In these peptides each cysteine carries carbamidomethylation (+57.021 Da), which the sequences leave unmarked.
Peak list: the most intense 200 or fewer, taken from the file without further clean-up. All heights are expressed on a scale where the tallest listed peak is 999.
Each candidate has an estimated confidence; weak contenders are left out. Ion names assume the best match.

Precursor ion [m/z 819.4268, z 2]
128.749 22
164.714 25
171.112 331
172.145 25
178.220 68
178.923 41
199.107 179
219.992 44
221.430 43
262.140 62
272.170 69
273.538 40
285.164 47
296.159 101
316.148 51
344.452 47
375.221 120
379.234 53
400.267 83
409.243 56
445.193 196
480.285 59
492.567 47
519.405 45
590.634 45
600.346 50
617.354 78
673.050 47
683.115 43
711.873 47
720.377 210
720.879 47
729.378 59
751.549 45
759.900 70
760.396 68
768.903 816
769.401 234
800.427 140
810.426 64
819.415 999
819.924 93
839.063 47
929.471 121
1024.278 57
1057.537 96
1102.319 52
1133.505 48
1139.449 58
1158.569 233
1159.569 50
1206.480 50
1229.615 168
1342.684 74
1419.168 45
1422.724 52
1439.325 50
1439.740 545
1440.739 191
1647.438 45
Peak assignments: 171.112 [a2] | 199.107 [b2] | 272.170 [y2] | 296.159 [b3] | 379.234 [int PPLA] | 400.267 [y3] | 409.243 [b4] | 480.285 [b5] | 600.346 [y5] | 711.873 [y13-17^2] | 720.377 [y13^2] | 720.879 [y13^2 iso1] | 729.378 [y6] | 759.900 [y14-18^2] | 760.396 [y14-18^2 iso1] | 768.903 [y14^2] | 769.401 [y14^2 iso1] | 800.427 [y7] | 810.426 [prec-18^2] | 929.471 [y8] | 1057.537 [y9] | 1158.569 [y10] | 1159.569 [y10 iso1] | 1229.615 [y11] | 1342.684 [y12] | 1422.724 [y13-17] | 1439.740 [y13] | 1440.739 [y13 iso1]
Sequence: TPPLATQEAEAEKPR - 99%
Modified residues: none
Monoisotopic mass: 1636.8420 Da
Share of listed intensity explained: 61%
Stretches of unproven order: A11-E12, P14-R15

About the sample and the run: Sample conditions: run type: standard. These are HCD spectra. The sample consists of synthetic peptides.